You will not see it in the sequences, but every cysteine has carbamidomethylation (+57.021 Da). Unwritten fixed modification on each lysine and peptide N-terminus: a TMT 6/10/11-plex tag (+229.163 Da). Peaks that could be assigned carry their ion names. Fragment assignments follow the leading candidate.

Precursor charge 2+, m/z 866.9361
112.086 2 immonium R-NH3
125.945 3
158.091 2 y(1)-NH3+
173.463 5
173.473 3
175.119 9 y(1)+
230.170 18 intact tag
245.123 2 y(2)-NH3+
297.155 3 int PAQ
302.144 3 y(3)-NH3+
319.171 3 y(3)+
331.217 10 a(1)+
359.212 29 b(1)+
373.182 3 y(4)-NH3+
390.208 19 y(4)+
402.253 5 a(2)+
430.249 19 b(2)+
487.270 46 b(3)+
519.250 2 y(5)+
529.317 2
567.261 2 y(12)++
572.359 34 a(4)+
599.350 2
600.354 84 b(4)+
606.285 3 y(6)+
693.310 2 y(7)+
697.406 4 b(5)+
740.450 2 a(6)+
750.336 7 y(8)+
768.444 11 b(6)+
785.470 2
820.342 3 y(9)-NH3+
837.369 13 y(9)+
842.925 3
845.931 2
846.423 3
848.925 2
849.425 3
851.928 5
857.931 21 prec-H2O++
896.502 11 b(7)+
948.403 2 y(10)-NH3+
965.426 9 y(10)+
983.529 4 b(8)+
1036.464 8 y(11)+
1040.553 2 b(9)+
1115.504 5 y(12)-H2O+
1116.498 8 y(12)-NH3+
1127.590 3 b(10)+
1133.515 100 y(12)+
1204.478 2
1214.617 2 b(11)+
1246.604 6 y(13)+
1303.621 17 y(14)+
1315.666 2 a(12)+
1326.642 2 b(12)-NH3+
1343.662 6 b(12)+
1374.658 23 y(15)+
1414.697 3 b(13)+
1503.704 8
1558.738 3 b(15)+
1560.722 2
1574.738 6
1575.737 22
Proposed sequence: EAGLPAQSGSSEAGSR (near certain)
Formula: C67[13C]4H118N21[15N]O28
Calculated monoisotopic mass: 1731.8590 Da
Mass error: -0.8 ppm
Bond coverage: 14 of 15
Order not fixed by the main ion series: G14-S15

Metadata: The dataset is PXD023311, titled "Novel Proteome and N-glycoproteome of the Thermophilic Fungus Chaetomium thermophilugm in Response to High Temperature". Taxonomy: Thermochaetoides thermophila. Experimental condition: strain: CGMCC 3.17990; material: mycelium; medium: CCM medium; time: 3 days growth; temperature: 30, 50 and 55 °C mixed in one TMT set; fraction: 5. Enzyme used for proteolysis: trypsin. The measurements used Q Exactive Plus as the mass spectrometer and HCD for fragmentation.